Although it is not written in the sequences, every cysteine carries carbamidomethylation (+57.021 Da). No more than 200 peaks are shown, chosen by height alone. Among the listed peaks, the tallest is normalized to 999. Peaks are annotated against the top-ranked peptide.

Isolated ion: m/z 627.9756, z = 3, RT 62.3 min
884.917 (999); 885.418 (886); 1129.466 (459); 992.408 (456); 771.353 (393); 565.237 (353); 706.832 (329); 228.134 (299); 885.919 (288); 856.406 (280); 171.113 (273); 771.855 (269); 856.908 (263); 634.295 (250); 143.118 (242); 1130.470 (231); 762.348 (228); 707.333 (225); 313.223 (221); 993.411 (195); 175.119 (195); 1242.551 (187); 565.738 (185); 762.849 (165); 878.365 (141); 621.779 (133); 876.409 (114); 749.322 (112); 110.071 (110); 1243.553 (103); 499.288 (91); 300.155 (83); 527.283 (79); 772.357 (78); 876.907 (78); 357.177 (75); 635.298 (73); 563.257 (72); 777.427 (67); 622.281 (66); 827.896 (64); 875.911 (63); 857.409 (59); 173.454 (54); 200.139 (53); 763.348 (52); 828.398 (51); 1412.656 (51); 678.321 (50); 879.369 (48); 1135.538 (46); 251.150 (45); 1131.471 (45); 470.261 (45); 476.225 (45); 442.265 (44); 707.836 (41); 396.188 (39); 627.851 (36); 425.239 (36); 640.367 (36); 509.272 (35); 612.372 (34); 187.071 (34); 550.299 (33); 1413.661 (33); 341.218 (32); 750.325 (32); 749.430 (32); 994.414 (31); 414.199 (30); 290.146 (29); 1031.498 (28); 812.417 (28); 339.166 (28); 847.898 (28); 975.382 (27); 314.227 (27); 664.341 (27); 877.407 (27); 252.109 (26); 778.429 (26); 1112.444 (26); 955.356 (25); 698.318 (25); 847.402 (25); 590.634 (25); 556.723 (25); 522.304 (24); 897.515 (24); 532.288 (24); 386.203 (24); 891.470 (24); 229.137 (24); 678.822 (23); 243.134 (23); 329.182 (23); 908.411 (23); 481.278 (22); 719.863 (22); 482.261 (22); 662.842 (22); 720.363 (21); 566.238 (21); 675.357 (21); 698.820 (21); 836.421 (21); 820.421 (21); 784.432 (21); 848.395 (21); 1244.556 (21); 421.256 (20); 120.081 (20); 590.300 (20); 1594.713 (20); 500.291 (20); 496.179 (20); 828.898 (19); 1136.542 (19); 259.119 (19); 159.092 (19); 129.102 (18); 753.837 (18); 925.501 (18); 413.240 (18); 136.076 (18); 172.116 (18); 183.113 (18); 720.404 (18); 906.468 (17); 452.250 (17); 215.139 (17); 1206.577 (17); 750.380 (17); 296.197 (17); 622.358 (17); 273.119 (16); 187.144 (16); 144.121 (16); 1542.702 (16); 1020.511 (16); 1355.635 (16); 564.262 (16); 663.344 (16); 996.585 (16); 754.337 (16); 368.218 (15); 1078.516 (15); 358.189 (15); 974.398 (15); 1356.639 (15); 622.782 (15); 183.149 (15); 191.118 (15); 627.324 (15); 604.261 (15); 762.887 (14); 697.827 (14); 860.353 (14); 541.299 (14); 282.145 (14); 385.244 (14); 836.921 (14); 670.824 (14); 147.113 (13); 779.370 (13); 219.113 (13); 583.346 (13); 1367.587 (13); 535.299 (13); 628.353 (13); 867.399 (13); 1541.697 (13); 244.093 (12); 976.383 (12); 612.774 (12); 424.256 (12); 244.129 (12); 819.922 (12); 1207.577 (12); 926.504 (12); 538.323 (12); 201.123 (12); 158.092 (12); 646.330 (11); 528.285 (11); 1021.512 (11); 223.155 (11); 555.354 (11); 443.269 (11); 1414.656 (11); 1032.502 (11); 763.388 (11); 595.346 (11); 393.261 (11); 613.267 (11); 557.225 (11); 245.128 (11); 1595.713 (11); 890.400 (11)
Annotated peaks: 175.119 -> y1, 290.146 -> y2, 476.225 -> y3, 563.257 -> y4, 634.295 -> y5, 749.322 -> y6, 878.365 -> y7, 992.408 -> y8, 1129.466 -> y9, 565.237 -> y9++, 1242.551 -> y10, 621.779 -> y10++, 1355.635 -> y11, 678.321 -> y11++, 1412.656 -> y12, 706.832 -> y12++, 1541.697 -> y13, 771.353 -> y13++, 827.896 -> y14++, 856.406 -> y15++, 884.917 -> y16++, 171.113 -> b2, 228.134 -> b3, 341.218 -> b4, 470.261 -> b5, 527.283 -> b6, 640.367 -> b7, 158.092 -> y1-NH3, 273.119 -> y2-NH3, 860.353 -> y7-H2O, 974.398 -> y8-H2O, 975.382 -> y8-NH3, 1112.444 -> y9-NH3, 556.723 -> y9-NH3++, 612.774 -> y10-H2O++, 613.267 -> y10-NH3++, 697.827 -> y12-H2O++, 698.318 -> y12-NH3++, 762.348 -> y13-H2O++, 847.402 -> y15-H2O++, 875.911 -> y16-H2O++, 876.409 -> y16-NH3++, 452.250 -> b5-H2O, 509.272 -> b6-H2O, 622.358 -> b7-H2O, 143.118 -> a2, 200.139 -> a3, 313.223 -> a4, 442.265 -> a5, 499.288 -> a6, 612.372 -> a7, 187.071 -> int(EG), 215.139 -> int(IE-CO), 223.155 -> int(LH-CO), 243.134 -> int(IE), 244.093 -> int(NE), 251.150 -> int(LH), 252.109 -> int(HN), 282.145 -> int(GIE-H2O), 300.155 -> int(GIE), 357.177 -> int(GGIE), 413.240 -> int(IEGL), 421.256 -> int(GLLH), 496.179 -> int(HNED), 110.071 -> imm. H, 159.092 -> imm. W, 144.121 -> a2 isotope, 172.116 -> b2 isotope, 229.137 -> b3 isotope, 314.227 -> a4 isotope, 443.269 -> a5 isotope, 500.291 -> a6 isotope, 528.285 -> b6 isotope, 557.225 -> y9-NH3++ isotope, 564.262 -> y4 isotope, 565.738 -> y9++ isotope, 566.238 -> y9++ 2nd isotope, 622.281 -> y10++ isotope, 622.782 -> y10++ 2nd isotope, 635.298 -> y5 isotope, 678.822 -> y11++ isotope, 698.820 -> y12-NH3++ isotope, 707.333 -> y12++ isotope, 707.836 -> y12++ 2nd isotope, 750.325 -> y6 isotope, 762.849 -> y13-H2O++ isotope, 763.348 -> y13-H2O++ 2nd isotope, 771.855 -> y13++ isotope, 772.357 -> y13++ 2nd isotope, 828.398 -> y14++ isotope, 828.898 -> y14++ 2nd isotope, 847.898 -> y15-H2O++ isotope, 848.395 -> y15-H2O++ 2nd isotope, 856.908 -> y15++ isotope, 857.409 -> y15++ 2nd isotope, 876.907 -> y16-NH3++ isotope, 877.407 -> y16-NH3++ 2nd isotope, 879.369 -> y7 isotope, 885.418 -> y16++ isotope, 885.919 -> y16++ 2nd isotope, 976.383 -> y8-NH3 isotope, 993.411 -> y8 isotope, 994.414 -> y8 2nd isotope, 1130.470 -> y9 isotope, 1131.471 -> y9 2nd isotope, 1243.553 -> y10 isotope, 1244.556 -> y10 2nd isotope, 1356.639 -> y11 isotope, 1413.661 -> y12 isotope, 1414.656 -> y12 2nd isotope, 1542.702 -> y13 isotope
Likeliest peptide: IGGIEGLLHNEDASWDR
Est. probability: 99%
PTMs: none | Precursor mass error: +1.7 ppm | Share of listed intensity explained: 87% | Neutral mass: 1880.905 Da

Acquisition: Organisms in this study: Sulfurospirillum multivorans and Sulfurospirillum cavolei NBRC 109482. Sample details: material: cells; extract: crude extract, short SDS gel cleanup. The protease here was trypsin. The spectra come from Orbitrap Fusion, and fragmentation was by HCD.